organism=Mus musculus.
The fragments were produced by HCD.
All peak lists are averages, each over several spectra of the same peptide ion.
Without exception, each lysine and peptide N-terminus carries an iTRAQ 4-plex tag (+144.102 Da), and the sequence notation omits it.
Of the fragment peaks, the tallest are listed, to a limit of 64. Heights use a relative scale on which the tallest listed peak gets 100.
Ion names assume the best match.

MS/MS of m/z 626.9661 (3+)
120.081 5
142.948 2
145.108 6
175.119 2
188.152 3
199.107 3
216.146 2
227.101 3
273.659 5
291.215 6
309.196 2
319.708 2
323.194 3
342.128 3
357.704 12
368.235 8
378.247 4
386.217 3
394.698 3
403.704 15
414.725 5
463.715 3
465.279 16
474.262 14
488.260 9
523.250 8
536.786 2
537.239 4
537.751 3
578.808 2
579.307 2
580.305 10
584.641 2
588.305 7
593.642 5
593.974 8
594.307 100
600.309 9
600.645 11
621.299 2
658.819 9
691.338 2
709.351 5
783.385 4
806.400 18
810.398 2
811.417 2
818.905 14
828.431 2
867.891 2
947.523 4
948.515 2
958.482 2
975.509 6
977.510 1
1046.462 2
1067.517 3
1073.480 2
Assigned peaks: 291.215 [y1]; 378.247 [y2]; 465.279 [y3]; 580.305 [y4]; 709.351 [y5]; 806.400 [y6]; 403.704 [y6^2]; 1067.517 [y9]; 216.146 [b1]; 273.659 [b4^2]; 323.194 [b5^2]; 463.715 [b8^2]; 1073.480 [b9]; 691.338 [y5-18]; 394.698 [y6-18^2]; 783.385 [y14-98^2]; 357.704 [b6-98^2]; 386.217 [b7-98^2]; 414.725 [b8-98^2]; 975.509 [b9-98]; 488.260 [b9-98^2]; 536.786 [b10-98^2]; 658.819 [b12-98^2]; 188.152 [a1]; 594.307 [precursor-98^3]; 199.107 [internal-PE-28]; 227.101 [internal-PE]; 342.128 [internal-PED]; 120.081 [F immonium]; 145.108 [intact tag]
Candidate sequences: {"ASSRVS[Phospho]GGFPEDSSK": "95%"}
Modifications: phosphorylation on S6
Matched intensity: 69%
Bonds covered: 11 of 14
Protein match: Syntaxin-7 (Stx7, O70439)
Location: 124-138
Organism: Mus musculus